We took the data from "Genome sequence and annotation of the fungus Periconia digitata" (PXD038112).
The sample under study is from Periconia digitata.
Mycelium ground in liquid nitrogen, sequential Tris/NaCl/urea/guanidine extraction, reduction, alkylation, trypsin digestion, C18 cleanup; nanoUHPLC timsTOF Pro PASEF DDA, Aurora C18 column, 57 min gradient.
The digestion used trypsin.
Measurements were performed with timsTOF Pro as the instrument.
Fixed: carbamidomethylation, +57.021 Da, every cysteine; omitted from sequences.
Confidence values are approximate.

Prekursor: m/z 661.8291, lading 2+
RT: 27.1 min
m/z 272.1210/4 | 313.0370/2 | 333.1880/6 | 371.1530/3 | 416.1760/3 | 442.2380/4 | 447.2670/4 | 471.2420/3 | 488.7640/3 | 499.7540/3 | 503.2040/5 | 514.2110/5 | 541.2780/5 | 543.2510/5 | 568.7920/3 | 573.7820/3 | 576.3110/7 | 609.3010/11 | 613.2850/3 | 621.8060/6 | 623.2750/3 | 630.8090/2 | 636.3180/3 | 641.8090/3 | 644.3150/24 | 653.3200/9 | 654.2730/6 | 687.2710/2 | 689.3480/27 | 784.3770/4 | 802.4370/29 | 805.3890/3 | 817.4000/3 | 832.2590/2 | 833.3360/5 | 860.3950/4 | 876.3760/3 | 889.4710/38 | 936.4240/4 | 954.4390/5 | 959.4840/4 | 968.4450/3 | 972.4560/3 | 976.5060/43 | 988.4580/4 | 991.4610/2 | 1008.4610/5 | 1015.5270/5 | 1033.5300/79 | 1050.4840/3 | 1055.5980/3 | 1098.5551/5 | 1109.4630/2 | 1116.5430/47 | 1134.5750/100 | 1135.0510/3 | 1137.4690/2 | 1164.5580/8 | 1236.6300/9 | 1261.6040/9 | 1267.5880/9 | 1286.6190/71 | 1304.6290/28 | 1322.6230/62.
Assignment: STTGSSLNELWK (firm)
Elemental formula: C57H91N15O21 | Calculated mass: 1321.6514 Da | Backbone bonds with an ion: 7 of 11 | From protein: Ferrochelatase (PDIGIT_LOCUS7558, A0A9W4UGC4) | Location: 187-198 | Measured neutral mass: 1321.644 Da | Order taken from the database: S1-T2, N8-L10, W11-K12
Annotation: b3-H2O (272.12), y2 (333.19), b5-H2O (416.18), y8++ (488.76), b6-H2O (503.20), NELW internal (543.25), y11-H2O++ (609.30), precursor-NH3++ (653.32), y5 (689.35), y6 (802.44), y7 (889.47), y8-NH3 (959.48), b10-H2O (972.46), y8 (976.51), y9-H2O (1015.53), y9 (1033.53), y10-H2O (1116.54), y10 (1134.58)